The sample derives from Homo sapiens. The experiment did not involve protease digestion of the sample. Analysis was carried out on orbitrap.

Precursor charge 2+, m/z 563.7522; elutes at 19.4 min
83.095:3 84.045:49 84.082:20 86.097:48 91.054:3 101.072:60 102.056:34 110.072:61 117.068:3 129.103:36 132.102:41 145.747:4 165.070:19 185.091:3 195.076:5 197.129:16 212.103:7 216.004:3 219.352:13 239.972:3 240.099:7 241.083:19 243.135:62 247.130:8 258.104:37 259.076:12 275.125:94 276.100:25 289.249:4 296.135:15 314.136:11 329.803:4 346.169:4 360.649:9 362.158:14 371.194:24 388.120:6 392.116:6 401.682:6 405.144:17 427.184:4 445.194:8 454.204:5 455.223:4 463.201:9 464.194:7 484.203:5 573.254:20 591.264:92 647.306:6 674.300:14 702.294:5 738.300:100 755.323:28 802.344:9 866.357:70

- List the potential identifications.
  HHSTQM(ox)QEL - 0.99

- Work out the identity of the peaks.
  * 132.102 = y1
* 275.125 = b2
* 362.158 = b3
* 463.201 = b4
* 591.264 = b5
* 296.135 = b5^2
* 738.300 = b6
* 866.357 = b7
* 243.135 = y2-H2O
* 371.194 = y3-H2O
* 445.194 = b4-H2O
* 573.254 = b5-H2O
* 674.300 = b6-CH4SO
* 360.649 = b6-H2O^2
* 247.130 = a2
* 276.100 = internal QM(ox)
* 405.144 = internal M(ox)QE
* 454.204 = internal HSTQ
* 84.045 = immonium E-H2O
* 86.097 = immonium L/I
* 101.072 = immonium Q
* 102.056 = immonium E
* 110.072 = immonium H

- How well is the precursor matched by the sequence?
  The mass error is +2.3 ppm, as the calculated m/z is 563.7509.

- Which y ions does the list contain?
  y1.

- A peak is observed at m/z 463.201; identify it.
  mz=463.201; ion=b4; description=the first 4 residues (HHST), charge 1+

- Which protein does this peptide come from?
  Kinesin-like protein KIF15 (KIF15, Q9NS87), residues 752 to 760.